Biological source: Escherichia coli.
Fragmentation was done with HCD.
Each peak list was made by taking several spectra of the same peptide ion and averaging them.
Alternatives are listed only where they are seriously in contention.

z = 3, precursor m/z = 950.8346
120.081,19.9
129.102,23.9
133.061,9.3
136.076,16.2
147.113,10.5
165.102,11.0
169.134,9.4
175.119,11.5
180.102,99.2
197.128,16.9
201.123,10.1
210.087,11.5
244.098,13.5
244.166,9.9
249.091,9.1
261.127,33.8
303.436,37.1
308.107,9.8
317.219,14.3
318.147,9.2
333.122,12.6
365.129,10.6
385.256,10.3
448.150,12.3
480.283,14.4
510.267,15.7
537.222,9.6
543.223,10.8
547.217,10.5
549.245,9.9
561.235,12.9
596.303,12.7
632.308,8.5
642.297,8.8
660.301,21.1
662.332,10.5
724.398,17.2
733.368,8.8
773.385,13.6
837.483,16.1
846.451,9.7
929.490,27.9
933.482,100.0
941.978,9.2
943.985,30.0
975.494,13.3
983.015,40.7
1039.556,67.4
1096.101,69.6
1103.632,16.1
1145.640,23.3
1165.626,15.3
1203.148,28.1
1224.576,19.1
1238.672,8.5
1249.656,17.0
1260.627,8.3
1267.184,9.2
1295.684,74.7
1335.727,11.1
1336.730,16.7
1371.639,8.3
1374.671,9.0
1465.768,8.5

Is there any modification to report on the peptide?
Yes. On the peptide: oxidation on M2 and carbamidomethylation on C17.

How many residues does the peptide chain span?
26 residues.

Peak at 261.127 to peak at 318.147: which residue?
Gap: 57.020 | Match: glycine (G) | Residue mass: 57.021

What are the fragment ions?
y16^2+ at 933.48; y24^2+ at 1295.68; y19^2+ at 1096.10; y18^2+ at 1039.56; y17^2+ at 983.02; b2 at 261.13; y21^2+ at 1203.15; parent-CH4SO^3+ at 929.49; y1-H2O at 129.10; y20^2+ at 1145.64; b7 at 660.30; immonium F at 120.08; y11 at 1249.66; b2-CH4SO at 197.13; immonium Y at 136.08; y4 at 480.28; y3 at 317.22; b8 at 773.39; b6 at 561.24; b7-CH4SO at 596.30; int M(ox)GGA at 333.12; b6-H2O at 543.22; y1 at 147.11; y23^2+ at 1267.18; b3 at 318.15; b7-H2O at 642.30; a7 at 632.31; y22^2+ at 1238.67

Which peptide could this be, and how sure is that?
IM(ox)GGADVILVPSRFEPC(cam)GLTQLYGLK - very high

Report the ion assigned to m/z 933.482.
That's y16^2+ at m/z 933.482, in other words the last 16 residues (PSRFEPCGLTQLYGLK), charge 2+.

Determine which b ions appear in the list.
b2, b3, b6, b7 and b8.